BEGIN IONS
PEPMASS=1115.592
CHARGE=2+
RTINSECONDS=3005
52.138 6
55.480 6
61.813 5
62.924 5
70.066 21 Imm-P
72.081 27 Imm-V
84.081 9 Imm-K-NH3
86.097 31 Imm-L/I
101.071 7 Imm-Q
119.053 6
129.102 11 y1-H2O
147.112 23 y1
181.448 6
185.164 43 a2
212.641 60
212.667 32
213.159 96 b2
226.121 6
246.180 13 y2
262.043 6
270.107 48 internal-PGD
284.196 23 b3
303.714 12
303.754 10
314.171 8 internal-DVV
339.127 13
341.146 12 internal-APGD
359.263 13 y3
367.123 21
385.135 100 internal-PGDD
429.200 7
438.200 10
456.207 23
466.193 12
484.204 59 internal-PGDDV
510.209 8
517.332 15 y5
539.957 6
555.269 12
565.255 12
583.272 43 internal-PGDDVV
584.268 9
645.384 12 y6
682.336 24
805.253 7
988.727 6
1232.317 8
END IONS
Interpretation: VLAPGDDVVVQSYNQQGTLVK
Assignment confidence: 0.90
Formula: C98H160N26O33; Calculated mass: 2229.1641 Da; Matched intensity: 64%; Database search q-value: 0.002; Species: Fructobacillus tropaeoli; Residues whose order the peaks leave open: V1-L2, P4-Q15, G17-T18

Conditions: The biological source of the sample is Fructobacillus tropaeoli. Conditions of this sample: strain: CRL 2034; material: cell-free extract; medium: MRSf; time: 24 h growth; extract: size-exclusion chromatography selenium peak fraction, trypsin digest. Proteolytic enzyme: trypsin. MS/MS on Q Exactive HF, fragmentation by HCD.